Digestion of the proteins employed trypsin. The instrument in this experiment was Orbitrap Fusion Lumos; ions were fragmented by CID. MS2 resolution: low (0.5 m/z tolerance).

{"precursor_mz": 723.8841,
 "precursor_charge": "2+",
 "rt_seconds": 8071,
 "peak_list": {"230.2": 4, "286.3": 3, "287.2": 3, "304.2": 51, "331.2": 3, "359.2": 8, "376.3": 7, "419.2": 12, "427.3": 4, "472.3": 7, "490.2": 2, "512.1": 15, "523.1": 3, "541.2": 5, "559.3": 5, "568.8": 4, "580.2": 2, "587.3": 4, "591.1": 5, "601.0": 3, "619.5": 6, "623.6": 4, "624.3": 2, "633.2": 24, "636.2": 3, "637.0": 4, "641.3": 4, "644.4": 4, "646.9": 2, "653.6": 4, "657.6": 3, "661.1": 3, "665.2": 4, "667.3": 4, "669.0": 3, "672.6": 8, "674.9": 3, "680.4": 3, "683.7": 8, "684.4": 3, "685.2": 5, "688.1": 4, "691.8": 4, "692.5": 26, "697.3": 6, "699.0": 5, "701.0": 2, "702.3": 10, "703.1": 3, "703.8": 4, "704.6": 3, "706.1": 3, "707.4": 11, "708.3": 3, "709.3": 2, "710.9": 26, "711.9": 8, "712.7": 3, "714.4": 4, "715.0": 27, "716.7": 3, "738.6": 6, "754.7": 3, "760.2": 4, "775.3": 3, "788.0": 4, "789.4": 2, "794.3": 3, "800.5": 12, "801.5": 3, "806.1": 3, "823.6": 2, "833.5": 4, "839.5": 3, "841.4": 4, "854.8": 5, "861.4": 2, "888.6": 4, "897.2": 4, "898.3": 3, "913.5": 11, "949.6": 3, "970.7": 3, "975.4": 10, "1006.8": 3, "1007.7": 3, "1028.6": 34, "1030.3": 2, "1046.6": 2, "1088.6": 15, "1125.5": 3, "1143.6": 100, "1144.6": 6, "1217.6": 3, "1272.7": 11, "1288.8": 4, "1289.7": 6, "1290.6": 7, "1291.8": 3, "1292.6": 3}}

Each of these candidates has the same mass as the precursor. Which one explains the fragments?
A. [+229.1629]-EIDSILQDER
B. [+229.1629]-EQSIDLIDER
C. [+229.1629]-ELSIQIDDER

Final answer: C, [+229.1629]-ELSIQIDDER.

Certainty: very strong
Fragment assignments: 1143.6 -> b8; 304.2 -> y2; 1028.6 -> b7; 715.0 -> parent-H2O++; 1088.6 -> y9; 800.5 -> b5; 419.2 -> y3; 1272.7 -> b9; 913.5 -> b6; 975.4 -> y8; 672.6 -> b4; 359.2 -> b1; 472.3 -> b2; 1144.6 -> b8 isotope; 559.3 -> b3; 644.4 -> a4; 331.2 -> a1; 1125.5 -> b8-H2O; 801.5 -> b5 isotope; 775.3 -> y6